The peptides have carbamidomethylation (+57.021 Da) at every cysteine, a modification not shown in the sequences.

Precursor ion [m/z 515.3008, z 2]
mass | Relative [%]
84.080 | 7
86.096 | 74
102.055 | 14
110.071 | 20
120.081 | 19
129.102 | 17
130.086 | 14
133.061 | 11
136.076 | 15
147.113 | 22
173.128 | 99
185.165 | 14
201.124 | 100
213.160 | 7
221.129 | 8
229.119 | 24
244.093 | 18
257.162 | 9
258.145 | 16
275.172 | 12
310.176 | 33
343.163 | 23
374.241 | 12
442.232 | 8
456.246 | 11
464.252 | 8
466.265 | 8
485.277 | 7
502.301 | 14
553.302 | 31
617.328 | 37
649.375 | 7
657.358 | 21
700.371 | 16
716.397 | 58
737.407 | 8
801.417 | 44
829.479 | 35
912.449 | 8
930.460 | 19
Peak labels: 84.080 K-NH3 immonium, 86.096 L/I immonium, 129.102 y1-H2O, 130.086 y1-NH3, 147.113 y1, 173.128 a2, 185.165 internal-IV-CO, 201.124 b2, 213.160 internal-IV, 244.093 internal-DQ, 257.162 y2-H2O, 258.145 y2-NH3, 275.172 y2, 343.163 internal-VDQ, 374.241 y3, 442.232 internal-VDQV, 456.246 internal-IVDQ, 485.277 y4-NH3, 502.301 y4, 617.328 y5, 716.397 y6, 829.479 y7
Peptide matches:
* SLIVDQVQK (high, 99%)
Theoretical neutral mass: 1028.5866 Da
Share of listed intensity explained: 66%
Taxon: Homo sapiens
Precursor neutral mass: 1028.587 Da
Residues the ladder does not order: S1-L2

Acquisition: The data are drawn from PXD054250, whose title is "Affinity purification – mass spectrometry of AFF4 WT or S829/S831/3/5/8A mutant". Taxon: Homo sapiens. The sample: strain: HEK293T; material: cells; treatment: insulin; dose: 100 nM; time: 30 min; extract: anti-FLAG immunoprecipitation. The proteins underwent trypsin digestion. Data were collected on Orbitrap Fusion Lumos. These are deconvoluted peaks, so an ion of higher charge, the precursor included, can appear at its 1+ m/z.